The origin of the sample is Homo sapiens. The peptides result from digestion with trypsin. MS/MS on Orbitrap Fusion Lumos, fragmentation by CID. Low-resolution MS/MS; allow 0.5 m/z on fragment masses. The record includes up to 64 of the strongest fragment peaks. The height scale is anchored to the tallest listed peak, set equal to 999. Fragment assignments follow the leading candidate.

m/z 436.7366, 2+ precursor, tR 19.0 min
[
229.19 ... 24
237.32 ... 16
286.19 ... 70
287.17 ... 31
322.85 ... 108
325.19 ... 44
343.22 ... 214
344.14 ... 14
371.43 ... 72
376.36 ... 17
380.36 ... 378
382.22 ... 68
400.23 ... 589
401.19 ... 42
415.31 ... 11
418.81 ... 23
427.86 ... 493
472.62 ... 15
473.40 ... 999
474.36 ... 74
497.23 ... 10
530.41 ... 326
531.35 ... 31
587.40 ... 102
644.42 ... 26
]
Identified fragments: y2 at 473.40, b5 at 400.23, precursor-H2O++ at 427.86, y6++ at 380.36, y3 at 530.41, b4 at 343.22, y5++ at 322.85, y4 at 587.40, y2 M+1 at 474.36, y6-H2O++ at 371.43, b3 at 286.19, b5-H2O at 382.22, b4-H2O at 325.19, b5 M+1 at 401.19, y3 M+1 at 531.35, y5 at 644.42, b2 at 229.19, y1 at 376.36, b6 at 497.23
First choice: (ac)-ADGGGPK(tmt) (firm)
Modifications: acetylation on the N-terminus and a TMT 6/10/11-plex tag on K7
Backbone bonds with an ion: 6 of 6
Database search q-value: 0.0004
From protein: Transmembrane protein 245 (TMEM245, Q9H330)
Order not shown by the fragments: none